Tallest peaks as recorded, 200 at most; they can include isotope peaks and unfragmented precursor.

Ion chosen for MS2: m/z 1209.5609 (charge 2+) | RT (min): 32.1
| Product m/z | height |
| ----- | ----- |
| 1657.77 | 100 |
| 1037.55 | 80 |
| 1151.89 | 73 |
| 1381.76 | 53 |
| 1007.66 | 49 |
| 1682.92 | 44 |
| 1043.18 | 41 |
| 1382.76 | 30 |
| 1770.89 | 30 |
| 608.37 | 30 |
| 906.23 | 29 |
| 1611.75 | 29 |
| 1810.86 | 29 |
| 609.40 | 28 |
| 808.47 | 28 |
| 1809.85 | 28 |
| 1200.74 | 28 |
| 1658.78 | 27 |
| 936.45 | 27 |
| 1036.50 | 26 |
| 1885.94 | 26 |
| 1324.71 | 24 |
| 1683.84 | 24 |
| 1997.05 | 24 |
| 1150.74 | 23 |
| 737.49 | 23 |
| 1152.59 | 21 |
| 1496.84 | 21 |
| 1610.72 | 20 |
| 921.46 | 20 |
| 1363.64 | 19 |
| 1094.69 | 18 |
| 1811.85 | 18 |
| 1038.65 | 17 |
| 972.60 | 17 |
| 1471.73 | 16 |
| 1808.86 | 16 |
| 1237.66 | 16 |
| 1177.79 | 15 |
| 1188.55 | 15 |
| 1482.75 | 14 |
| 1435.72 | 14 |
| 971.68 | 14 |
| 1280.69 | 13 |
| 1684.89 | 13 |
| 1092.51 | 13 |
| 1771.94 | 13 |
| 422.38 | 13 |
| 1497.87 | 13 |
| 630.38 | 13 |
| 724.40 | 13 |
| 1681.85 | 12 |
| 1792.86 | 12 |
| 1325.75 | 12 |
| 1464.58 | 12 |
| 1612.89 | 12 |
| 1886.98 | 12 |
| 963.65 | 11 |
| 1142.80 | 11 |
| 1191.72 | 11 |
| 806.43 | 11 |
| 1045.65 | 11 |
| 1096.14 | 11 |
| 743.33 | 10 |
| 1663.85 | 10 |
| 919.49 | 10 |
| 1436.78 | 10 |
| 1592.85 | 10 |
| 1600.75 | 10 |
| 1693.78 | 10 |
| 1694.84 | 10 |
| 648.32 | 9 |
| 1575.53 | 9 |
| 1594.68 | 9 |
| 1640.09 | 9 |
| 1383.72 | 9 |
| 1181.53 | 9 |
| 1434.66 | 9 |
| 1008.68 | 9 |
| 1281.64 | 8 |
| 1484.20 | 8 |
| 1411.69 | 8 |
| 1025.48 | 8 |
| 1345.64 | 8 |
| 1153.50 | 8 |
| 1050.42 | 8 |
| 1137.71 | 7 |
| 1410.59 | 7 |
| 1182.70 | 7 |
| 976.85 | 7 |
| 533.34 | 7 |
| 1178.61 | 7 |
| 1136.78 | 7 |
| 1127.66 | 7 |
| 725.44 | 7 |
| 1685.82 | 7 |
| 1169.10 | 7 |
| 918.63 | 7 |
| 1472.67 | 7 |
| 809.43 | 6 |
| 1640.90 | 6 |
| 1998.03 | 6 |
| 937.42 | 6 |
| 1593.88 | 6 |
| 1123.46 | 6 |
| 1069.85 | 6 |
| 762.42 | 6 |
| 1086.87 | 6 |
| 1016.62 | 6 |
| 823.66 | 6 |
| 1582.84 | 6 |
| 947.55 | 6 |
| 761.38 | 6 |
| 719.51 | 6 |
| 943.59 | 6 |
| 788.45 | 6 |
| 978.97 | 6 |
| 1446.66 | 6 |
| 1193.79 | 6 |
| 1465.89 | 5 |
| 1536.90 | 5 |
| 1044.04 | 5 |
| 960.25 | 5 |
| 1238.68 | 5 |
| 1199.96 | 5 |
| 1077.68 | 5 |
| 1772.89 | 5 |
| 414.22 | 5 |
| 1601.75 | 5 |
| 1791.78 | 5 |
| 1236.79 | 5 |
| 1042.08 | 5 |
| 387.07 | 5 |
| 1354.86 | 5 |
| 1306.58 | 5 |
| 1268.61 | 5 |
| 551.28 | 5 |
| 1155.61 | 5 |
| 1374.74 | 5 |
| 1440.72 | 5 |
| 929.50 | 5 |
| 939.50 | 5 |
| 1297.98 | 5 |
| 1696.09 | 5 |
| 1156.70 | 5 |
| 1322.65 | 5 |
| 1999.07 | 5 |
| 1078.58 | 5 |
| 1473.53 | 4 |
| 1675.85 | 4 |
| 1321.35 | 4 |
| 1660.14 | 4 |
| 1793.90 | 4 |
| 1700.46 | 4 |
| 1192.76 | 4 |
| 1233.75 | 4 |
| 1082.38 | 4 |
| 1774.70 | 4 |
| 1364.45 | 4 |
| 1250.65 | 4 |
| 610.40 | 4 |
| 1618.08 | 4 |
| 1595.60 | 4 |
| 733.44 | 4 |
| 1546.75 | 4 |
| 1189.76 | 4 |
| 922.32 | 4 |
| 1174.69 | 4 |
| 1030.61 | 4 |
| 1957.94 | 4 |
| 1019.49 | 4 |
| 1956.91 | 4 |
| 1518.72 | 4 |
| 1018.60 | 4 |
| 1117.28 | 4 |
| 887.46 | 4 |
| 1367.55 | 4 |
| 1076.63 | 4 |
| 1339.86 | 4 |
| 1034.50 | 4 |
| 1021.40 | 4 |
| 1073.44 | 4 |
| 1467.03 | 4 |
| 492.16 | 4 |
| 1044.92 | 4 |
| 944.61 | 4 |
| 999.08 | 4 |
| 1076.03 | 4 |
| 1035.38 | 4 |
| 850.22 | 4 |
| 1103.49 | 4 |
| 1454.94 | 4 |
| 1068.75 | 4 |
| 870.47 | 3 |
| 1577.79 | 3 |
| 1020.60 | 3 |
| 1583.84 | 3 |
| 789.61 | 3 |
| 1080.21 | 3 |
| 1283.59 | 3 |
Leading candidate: SFVAGADIGEM[Oxidation]SSLTQAEGEAFGK (firm)
PTMs: oxidation on M11; Calculated monoisotopic mass: 2417.1057 Da; Mass error: +0.7 ppm; Measured neutral mass: 2417.107 Da; Order not shown by the fragments: S1-V3, A21-K24
Identified fragments: y4 = 422.38 | y5 = 551.28 | y6 = 608.37 | b7-H2O = 630.38 | b7 = 648.32 | a8 = 733.44 | y7 = 737.49 | b8 = 761.38 | y8 = 808.47 | y8 M+1 = 809.43 | a10 or y9-NH3 = 919.49 | b10-H2O = 929.50 | y9 = 936.45 | y9 M+1 = 937.42 | b10 = 947.55 | y20++ = 1007.66 | y10 = 1037.55 | y10 M+1 = 1038.65 | y21++ = 1043.18 | b11-H2O = 1076.63 | b11 = 1094.69 | y11 = 1150.74 | b12 = 1181.53 | b12 M+1 = 1182.70 | p-H2O++ = 1200.74 | y12 = 1237.66 | y12 M+1 = 1238.68 | b13-H2O = 1250.65 | b13 = 1268.61 | y13 = 1324.71 | y13 M+1 = 1325.75 | b14-H2O = 1363.64 | b14-H2O M+1 = 1364.45 | b14 = 1381.76 | b14 M+1 = 1382.76 | y14 = 1471.73 | y14 M+1 = 1472.67 | b15 = 1482.75 | b16-H2O = 1592.85 | b16-H2O M+1 = 1593.88 | y15 = 1600.75 | y15 M+1 = 1601.75 | b16 = 1610.72 | y16 = 1657.77 | y16 M+1 = 1658.78 | b17-H2O = 1663.85 | b17 = 1681.85 | y17 = 1770.89 | y17 M+1 = 1771.94 | b18-H2O = 1792.86 | y18 = 1885.94 | y18 M+1 = 1886.98 | y19 = 1956.91 | y19 M+1 = 1957.94

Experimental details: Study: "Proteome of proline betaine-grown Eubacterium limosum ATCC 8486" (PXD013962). Sample organism: Eubacterium limosum. Recorded for this sample: strain: ATCC 8486; material: cells; medium: defined medium with 50 mM proline betaine; treatment: growth substrate proline betaine. The protein sample was treated with trypsin for digestion. The spectra were recorded on Orbitrap Fusion. Fragment masses are of low resolution, good to about 0.5 m/z.